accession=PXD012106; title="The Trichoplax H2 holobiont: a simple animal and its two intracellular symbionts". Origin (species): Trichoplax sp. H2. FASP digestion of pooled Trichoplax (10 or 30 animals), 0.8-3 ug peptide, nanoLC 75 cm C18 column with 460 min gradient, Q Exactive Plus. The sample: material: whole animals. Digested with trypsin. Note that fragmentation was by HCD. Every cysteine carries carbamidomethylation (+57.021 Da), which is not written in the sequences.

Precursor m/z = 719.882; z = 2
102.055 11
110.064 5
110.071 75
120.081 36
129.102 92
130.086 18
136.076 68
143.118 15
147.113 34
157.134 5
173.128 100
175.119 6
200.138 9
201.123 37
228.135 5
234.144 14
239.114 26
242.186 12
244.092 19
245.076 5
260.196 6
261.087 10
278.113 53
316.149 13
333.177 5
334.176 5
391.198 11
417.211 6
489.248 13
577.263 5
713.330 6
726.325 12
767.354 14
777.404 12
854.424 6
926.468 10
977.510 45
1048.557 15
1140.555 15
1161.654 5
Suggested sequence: YNLASLGLMTDIK [0.90]
Mods: none; Theoretical neutral mass: 1437.7538 Da; Matched intensity: 36%; Cleavages seen: 4 of 12; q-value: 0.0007; From protein: enoyl-CoA hydratase (TRIADDRAFT_58079, B3S2M5); Protein positions: 31-43
Assignments:
129.102 y1-H2O
130.086 y1-NH3
136.076 Imm-Y
147.113 y1
242.186 y2-H2O
260.196 y2
261.087 b2-NH3
278.113 b2
391.198 b3
1161.654 y11